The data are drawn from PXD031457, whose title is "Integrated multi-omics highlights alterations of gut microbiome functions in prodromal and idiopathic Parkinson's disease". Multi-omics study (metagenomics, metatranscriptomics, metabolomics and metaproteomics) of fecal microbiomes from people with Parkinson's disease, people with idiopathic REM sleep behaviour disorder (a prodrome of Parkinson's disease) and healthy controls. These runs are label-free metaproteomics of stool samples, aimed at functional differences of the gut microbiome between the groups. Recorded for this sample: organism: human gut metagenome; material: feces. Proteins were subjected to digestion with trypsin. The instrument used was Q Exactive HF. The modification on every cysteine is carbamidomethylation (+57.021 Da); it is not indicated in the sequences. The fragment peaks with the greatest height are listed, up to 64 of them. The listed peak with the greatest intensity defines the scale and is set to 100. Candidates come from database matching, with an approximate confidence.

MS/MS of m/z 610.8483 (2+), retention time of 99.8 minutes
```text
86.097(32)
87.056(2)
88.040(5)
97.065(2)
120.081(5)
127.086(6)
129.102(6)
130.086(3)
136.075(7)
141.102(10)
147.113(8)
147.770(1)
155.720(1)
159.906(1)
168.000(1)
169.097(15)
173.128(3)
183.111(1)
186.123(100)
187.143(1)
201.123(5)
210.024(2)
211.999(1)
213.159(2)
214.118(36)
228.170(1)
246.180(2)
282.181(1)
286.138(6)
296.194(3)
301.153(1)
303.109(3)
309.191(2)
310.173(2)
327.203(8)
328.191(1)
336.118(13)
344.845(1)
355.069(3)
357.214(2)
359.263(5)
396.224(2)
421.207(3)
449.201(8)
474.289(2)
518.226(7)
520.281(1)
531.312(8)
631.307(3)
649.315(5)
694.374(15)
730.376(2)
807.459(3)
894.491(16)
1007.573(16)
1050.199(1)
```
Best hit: NVLSIYGDLVK
Assignment confidence: 0.99
Other candidates: none close
Modifications: none; Monoisotopic mass: 1219.6812 Da; Precursor mass error: +0.7 ppm; Cleavages seen: 9 of 10; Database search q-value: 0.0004; Neutral mass: 1219.682 Da; Order taken from the database: N1-V2
Explained peaks: imm. L/I = 86.10; a1 = 87.06; imm. D = 88.04; y1-H2O = 129.10; y1-NH3 = 130.09; imm. Y = 136.08; y1 = 147.11; LS-CO internal = 173.13; LS-H2O internal = 183.11; a2 = 186.12; LS internal = 201.12; VL internal = 213.16; b2 = 214.12; y2-H2O = 228.17; y2 = 246.18; GDL internal = 286.14; b3-H2O = 309.19; b3-NH3 = 310.17; b3 = 327.20; YGD internal = 336.12; y3 = 359.26; b4-H2O = 396.22; SIYG internal = 421.21; IYGD internal = 449.20; y4 = 474.29; y5 = 531.31; y6 = 694.37; b7-NH3 = 730.38; y7 = 807.46; y8 = 894.49; y9 = 1007.57